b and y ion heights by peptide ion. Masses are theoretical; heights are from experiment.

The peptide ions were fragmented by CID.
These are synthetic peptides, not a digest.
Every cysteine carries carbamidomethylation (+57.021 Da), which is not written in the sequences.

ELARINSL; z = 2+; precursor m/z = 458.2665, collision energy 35
132.102 59 y1 | 219.134 705 y2
243.134 118 b2 | 333.177 294 y3
337.203 59 y6^2 | 392.719 999 b7^2
393.745 176 y7^2 | 446.261 294 y4
470.272 59 b4 | 602.362 118 y5
673.399 294 y6 | 697.399 118 b6
784.431 235 b7

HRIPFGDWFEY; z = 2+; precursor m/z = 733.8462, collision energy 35
294.167 140 b2 | 311.124 20 y2
407.251 130 b3 | 412.214 40 b7^2
458.192 30 y3 | 504.304 10 b4
505.254 150 b8^2 | 578.788 380 b9^2
643.309 999 b10^2 | 644.271 529 y4
651.373 100 b5 | 708.394 40 b6
823.421 340 b7 | 1009.500 180 b8
1060.441 190 y8 | 1156.569 160 b9
1173.525 90 y9 | 1285.611 20 b10
1329.626 30 y10

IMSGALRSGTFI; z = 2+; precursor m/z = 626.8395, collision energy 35
279.170 261 y2 | 332.164 138 b3
365.207 15 b7^2 | 380.218 46 y3
389.185 46 b4 | 397.232 31 y7^2
432.751 31 y8^2 | 437.239 31 y4
460.222 292 b5 | 461.261 46 y9^2
487.758 108 b10^2 | 504.777 292 y10^2
524.271 246 y5 | 561.292 999 b11^2
570.298 169 y11^2 | 573.307 246 b6
680.373 492 y6 | 729.408 538 b7
793.457 461 y7 | 816.440 123 b8
864.494 108 y8 | 873.461 138 b9
921.515 661 y9 | 974.509 522 b10
1008.547 61 y10 | 1121.577 92 b11

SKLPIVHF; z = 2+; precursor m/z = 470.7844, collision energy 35
166.086 60 y1 | 216.134 410 b2
270.181 40 b5^2 | 303.145 110 y2
329.218 350 b3 | 388.245 300 b7^2
402.214 30 y3 | 426.271 30 b4
427.268 40 y7^2 | 515.298 10 y4
539.355 20 b5 | 612.350 999 y5
638.424 60 b6 | 725.434 559 y6
775.482 60 b7

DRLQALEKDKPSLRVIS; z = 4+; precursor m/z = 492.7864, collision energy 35
257.143 55 b4^2 | 272.135 42 b2
292.661 83 b5^2 | 349.203 28 b6^2
381.568 69 y10^3 | 385.219 69 b3
386.240 222 y7^2 | 413.725 83 b7^2
424.582 14 y11^3 | 432.242 69 b11^3
450.287 42 y8^2 | 461.253 14 b12^3
462.277 375 y12^3 | 474.303 125 y4
477.772 83 b8^2 | 485.956 42 y13^3
498.947 14 b13^3 | 507.801 28 y9^2
513.278 166 b4 | 535.285 97 b9^2
550.981 97 b14^3 | 566.337 83 y15^3
571.848 236 y10^2 | 584.315 943 b5
587.388 97 y5 | 599.333 222 b10^2
618.370 83 y16^3 | 621.699 999 b16^3
636.370 694 y11^2 | 674.420 139 y6
692.912 222 y12^2 | 697.399 139 b6
728.430 153 y13^2 | 771.472 180 y7
826.442 97 b7 | 899.567 28 y8
954.537 28 b8 | 1014.594 14 y9
1069.564 28 b9

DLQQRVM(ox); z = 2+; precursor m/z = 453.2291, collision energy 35
166.053 320 y1 | 229.118 250 b2
265.122 300 y2 | 321.172 20 b5^2
339.174 999 y5^2 | 357.177 230 b3
370.706 20 b6^2 | 395.716 80 y6^2
421.223 390 y3 | 485.235 110 b4
549.281 709 y4 | 641.337 350 b5
677.340 450 y5 | 740.405 609 b6

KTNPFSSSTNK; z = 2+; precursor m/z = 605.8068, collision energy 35
230.150 100 b2 | 261.156 80 y2
344.193 120 b3 | 362.203 50 y3
425.209 20 b8^2 | 434.214 110 y8^2
441.246 10 b4 | 449.235 140 y4
491.235 80 y9^2 | 536.267 170 y5
541.759 20 y10^2 | 588.314 679 b5
623.299 190 y6 | 675.346 90 b6
762.378 80 b7 | 770.368 90 y7
849.410 140 b8 | 867.421 999 y8
950.458 120 b9 | 981.464 649 y9
1064.501 280 b10 | 1082.511 889 y10

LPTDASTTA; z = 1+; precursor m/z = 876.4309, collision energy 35
312.192 39 b3 | 427.219 368 b4
450.219 39 y5 | 498.256 999 b5
565.246 39 y6 | 585.288 473 b6
666.294 118 y7 | 686.336 565 b7
763.347 342 y8 | 787.383 644 b8

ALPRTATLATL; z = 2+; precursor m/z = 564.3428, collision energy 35
185.128 30 b2 | 233.150 220 y2
304.187 110 y3 | 305.687 10 b6^2
412.753 20 b8^2 | 417.271 50 y4
438.282 20 b4 | 448.272 160 b9^2
472.282 889 y9^2 | 498.795 999 b10^2
518.318 90 y5 | 528.824 30 y10^2
539.330 30 b5 | 610.367 100 b6
690.403 20 y7 | 711.415 130 b7
824.499 360 b8 | 846.504 30 y8
895.536 579 b9 | 943.557 170 y9
996.584 40 b10

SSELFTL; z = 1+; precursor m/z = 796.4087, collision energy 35
304.114 40 b3 | 380.218 70 y3
417.198 210 b4 | 493.302 40 y4
564.266 999 b5 | 622.345 50 y5
665.314 869 b6 | 709.377 10 y6

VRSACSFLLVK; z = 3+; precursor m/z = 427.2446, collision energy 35
147.113 143 y1 | 236.678 71 y4^2
246.181 143 y2 | 287.642 785 b5^2
310.213 214 y5^2 | 331.158 285 b6^2
353.729 214 y6^2 | 359.265 571 y3
404.692 571 b7^2 | 414.246 285 b4
433.744 71 y7^2 | 461.234 285 b8^2
472.349 999 y4 | 512.778 71 y9^2
517.776 285 b9^2 | 567.310 285 b10^2
574.277 214 b5 | 619.418 500 y5
661.309 143 b6 | 706.450 856 y6
808.377 71 b7

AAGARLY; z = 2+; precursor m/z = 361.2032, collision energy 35
136.074 60 immonium Y | 143.081 280 b2
182.081 110 y1 | 200.103 80 b3
271.140 40 b4 | 290.166 40 y5^2
295.165 20 y2 | 325.685 60 y6^2
427.241 20 b5 | 451.266 100 y3
522.303 190 y4 | 540.325 90 b6
579.325 999 y5 | 650.362 50 y6

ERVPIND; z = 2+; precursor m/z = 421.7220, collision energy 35
134.045 235 y1 | 248.088 999 y2
286.151 103 b2 | 298.182 29 b5^2
355.203 749 b6^2 | 357.201 29 y6^2
361.172 44 y3 | 385.219 338 b3
458.225 338 y4 | 482.272 29 b4
557.293 118 y5 | 595.356 984 b5
709.399 485 b6